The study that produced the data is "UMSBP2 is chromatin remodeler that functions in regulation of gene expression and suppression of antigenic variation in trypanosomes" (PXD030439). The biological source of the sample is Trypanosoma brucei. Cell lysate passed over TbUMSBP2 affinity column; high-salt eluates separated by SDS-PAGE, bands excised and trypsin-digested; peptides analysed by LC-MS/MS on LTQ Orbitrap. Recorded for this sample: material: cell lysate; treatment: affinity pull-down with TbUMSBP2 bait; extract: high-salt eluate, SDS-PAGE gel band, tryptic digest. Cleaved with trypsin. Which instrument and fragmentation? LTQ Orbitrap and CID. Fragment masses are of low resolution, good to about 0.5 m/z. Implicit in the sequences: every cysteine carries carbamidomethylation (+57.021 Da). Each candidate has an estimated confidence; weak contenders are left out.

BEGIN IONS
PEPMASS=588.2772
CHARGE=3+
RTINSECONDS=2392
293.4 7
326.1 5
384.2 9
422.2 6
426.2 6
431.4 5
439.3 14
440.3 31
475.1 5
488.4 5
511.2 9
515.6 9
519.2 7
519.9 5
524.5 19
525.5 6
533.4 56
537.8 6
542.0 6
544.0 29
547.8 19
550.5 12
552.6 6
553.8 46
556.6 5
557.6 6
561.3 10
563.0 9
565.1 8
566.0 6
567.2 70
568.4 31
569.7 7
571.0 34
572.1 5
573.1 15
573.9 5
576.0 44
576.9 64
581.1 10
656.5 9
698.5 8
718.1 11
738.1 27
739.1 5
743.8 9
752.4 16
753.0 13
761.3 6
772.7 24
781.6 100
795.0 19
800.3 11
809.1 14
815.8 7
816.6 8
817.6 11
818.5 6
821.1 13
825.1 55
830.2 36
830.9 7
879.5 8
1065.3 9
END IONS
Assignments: 488.4 -> y_4, 293.4 -> y_5++ +P, 698.5 -> y_6 +I, 656.5 -> y_10++, 738.1 -> y_11++ +Y, 781.6 -> y_12++ +S, 825.1 -> y_13++ +S, 879.5 -> b_7, 440.3 -> b_7++, 1065.3 -> b_8 +W, 533.4 -> b_8++, 752.4 -> b_12++, 809.1 -> b_13++ +I, 567.2 -> y_5-H2O, 524.5 -> b_8-H2O++, 568.4 -> y_5-H2O iso1
Hits:
  NSSYFIEWIPNNIK plus a calcium ion in place of two protons (+37.947 Da), site not determined, good, 90%
Organism: Trypanosoma brucei; Precursor neutral mass: 1761.810 Da